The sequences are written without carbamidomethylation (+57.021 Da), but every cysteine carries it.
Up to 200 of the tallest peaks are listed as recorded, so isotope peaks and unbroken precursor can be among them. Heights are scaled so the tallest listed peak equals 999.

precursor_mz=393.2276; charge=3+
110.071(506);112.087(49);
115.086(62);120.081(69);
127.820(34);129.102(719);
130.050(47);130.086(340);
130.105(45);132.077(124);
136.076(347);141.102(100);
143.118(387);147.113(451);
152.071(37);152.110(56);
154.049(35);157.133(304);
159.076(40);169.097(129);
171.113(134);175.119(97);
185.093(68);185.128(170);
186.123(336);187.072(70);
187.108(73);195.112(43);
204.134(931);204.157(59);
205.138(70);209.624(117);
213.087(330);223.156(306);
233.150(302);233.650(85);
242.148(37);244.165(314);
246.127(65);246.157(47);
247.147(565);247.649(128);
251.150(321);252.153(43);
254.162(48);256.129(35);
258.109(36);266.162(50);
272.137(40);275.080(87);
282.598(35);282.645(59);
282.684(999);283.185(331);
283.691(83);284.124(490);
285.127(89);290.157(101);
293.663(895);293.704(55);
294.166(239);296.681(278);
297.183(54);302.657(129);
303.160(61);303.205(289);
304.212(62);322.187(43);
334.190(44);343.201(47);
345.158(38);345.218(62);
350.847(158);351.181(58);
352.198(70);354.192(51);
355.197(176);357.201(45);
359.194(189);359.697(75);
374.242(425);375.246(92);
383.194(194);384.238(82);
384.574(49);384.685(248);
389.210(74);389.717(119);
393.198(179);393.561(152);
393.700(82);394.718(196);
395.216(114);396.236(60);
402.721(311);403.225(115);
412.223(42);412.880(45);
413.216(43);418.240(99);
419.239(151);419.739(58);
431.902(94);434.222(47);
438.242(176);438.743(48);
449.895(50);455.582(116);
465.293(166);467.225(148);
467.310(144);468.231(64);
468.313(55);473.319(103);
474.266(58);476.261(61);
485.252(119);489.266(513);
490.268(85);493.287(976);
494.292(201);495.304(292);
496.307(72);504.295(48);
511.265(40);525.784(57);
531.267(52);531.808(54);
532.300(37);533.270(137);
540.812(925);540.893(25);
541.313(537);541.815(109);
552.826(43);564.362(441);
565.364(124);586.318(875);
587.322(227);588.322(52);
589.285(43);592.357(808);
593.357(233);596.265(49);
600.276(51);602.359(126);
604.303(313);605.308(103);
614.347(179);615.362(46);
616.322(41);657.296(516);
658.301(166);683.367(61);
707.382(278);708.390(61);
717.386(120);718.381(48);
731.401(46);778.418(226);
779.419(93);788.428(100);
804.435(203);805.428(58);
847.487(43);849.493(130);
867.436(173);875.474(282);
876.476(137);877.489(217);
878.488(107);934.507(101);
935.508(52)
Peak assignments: b5 (493.287); y2 (204.134); y11^2+ (540.812); y6^2+ (293.663); y6 (586.318); b6 (592.357); y1-H2O (129.102); b5^2+ (247.147); y11^2+ 13C (541.313); y5 (489.266); internal PDA (284.124); y1 (147.113); a6 (564.362); y4 (374.242); internal AV-CO (143.118); y1-NH3 (130.086); y2-H2O (186.123); internal PD (213.087); b8^2+ (402.721); internal PRAAV (495.304); y3 (303.205); b9 (875.474); b6^2+ (296.681); y6^2+ 13C (294.166); b6 13C (593.357); y6 13C (587.322); b8 (804.435); b5 13C (494.292); internal AVPD (383.194); b9^2+ (438.242); a5 (465.293); b9 13C (876.476); internal AV (171.113); b5^2+ 13C (247.649); a6 13C (565.364); b8^2+ 13C (403.225); y11^2+ 13C2 (541.815); y4 13C (375.246); internal PDA 13C (285.127); y5 13C (490.268); y2-NH3 (187.108); internal PRAAV 13C (496.307); internal DA (187.072); y2 13C (205.138); internal PD-CO (185.093); y3 13C (304.212); b5-NH3 (476.261); internal PRAA (396.236); b6^2+ 13C (297.183); y11-H2O^2+ (531.808); y6 13C2 (588.322); immonium R-NH3 (112.087); internal PR (254.162); b9^2+ 13C (438.743); y7^2+ (343.201); y1-H2O 13C (130.105); b3-NH3 (334.190); b2 (195.112); internal DA-CO (159.076); internal AAV (242.148); y11-NH3^2+ (532.300)
Assignment: PPRAAVPDAVGK (near certain, 99%)
Mods: none
Formula: C52H88N16O15
Error: -0.5 ppm
Bond coverage: 9 of 11
Stretches of unproven order: R3-A5

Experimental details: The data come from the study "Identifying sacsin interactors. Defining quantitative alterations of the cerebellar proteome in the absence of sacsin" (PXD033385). The study covers Homo sapiens and Mus musculus. Experimental condition: strain: C57BL/6; material: cerebellum; genotype: wild type; extract: whole tissue lysate (8 M urea); method: Orbitrap Exploris 480. Protease for the digest: trypsin. Note that fragmentation was by HCD.